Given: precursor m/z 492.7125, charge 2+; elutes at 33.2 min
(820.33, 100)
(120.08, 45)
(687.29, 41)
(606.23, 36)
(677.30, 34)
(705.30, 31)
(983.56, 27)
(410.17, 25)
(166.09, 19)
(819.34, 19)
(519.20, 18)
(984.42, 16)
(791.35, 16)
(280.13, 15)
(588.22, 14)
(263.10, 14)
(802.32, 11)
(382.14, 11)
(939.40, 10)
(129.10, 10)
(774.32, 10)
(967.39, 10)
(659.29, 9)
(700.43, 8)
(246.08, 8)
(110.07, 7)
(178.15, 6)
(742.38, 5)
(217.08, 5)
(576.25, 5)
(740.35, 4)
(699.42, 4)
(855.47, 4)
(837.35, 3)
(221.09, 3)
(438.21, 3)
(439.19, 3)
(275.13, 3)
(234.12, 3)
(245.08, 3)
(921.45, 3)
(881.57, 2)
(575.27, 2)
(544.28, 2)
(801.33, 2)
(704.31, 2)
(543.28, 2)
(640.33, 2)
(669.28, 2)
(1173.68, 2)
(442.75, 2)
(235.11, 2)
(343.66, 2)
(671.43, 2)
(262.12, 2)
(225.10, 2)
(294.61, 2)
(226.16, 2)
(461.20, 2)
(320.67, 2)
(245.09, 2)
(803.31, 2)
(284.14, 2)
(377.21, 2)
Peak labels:
- immonium H, 110.07
- immonium F, 120.08
- y1, 166.09
- a2, 217.08
- internal HS, 225.10
- b2, 245.08
- y2-18, 262.12
- y2-17, 263.10
- internal HH, 275.13
- y2, 280.13
- b5-18^2+, 294.61
- b3, 382.14
- b7^2+, 410.17
- internal HSVN, 438.21
- b4, 519.20
- b5-18, 588.22
- b5, 606.23
- a6, 677.30
- b6-18, 687.29
- b6, 705.30
- y6, 740.35
- a7, 791.35
- b7-18, 801.33
- b7-17, 802.32
- b7, 819.34
- precursor, 984.42
Best match: DEHHSVNF (near certain, 99%)
Precursor error: +0.7 ppm; Backbone bonds with an ion: 6 of 7; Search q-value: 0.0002; Organism: Homo sapiens; Order taken from the database: D1-E2

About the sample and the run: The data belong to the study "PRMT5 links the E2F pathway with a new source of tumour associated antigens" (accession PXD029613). The specimen is from Homo sapiens. Sample conditions: strain: HCT116; material: colon cancer cells. The analysis was done without digesting the sample with a protease. The mass spectrometer was Orbitrap Fusion Lumos.